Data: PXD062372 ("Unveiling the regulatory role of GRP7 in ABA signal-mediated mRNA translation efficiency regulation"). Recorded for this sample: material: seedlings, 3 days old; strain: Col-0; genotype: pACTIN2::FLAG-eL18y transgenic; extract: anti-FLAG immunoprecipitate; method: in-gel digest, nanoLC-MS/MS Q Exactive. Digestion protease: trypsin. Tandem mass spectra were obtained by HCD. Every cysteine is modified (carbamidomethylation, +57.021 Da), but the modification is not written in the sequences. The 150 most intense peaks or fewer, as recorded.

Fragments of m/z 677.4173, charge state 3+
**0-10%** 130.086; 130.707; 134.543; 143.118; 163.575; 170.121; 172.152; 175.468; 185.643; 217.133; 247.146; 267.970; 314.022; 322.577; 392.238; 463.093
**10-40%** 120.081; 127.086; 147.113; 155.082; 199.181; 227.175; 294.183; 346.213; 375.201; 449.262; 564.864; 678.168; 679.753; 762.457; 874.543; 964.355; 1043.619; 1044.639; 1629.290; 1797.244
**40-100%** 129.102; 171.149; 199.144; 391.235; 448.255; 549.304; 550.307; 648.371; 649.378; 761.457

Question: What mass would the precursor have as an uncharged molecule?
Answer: Taking the proton mass 1.00728 off the m/z and then multiplying by 3 gives 2029.230 Da.

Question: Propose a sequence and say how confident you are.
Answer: VVFLKQLASGLLLVTGPFK - confident

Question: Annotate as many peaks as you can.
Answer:
147.113 y1
294.183 y2
391.235 y3
448.255 y4
549.304 y5
648.371 y6
761.457 y7
874.543 y8
1044.639 y10
199.144 b2
346.213 b3
1043.619 b10
129.102 y1-18
130.086 y1-17
171.149 a2
127.086 int GP-28
155.082 int GP
199.181 int LL-28
227.175 int LL
247.146 int VF
120.081 F immonium
172.152 a2 M+1
392.238 y3 M+1
449.262 y4 M+1
550.307 y5 M+1
649.378 y6 M+1
762.457 y7 M+1

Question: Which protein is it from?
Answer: Large ribosomal subunit protein eL6y (RPL6B, Q9C9C6), residues 107 to 125 (other genes whose proteins hold it: 5).

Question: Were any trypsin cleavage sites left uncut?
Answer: 1 found, after K5.

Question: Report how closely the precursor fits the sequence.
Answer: The calculated m/z equals 677.4186; accordingly, the error equals -1.9 ppm.

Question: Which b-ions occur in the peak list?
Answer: b2, b3 and b10.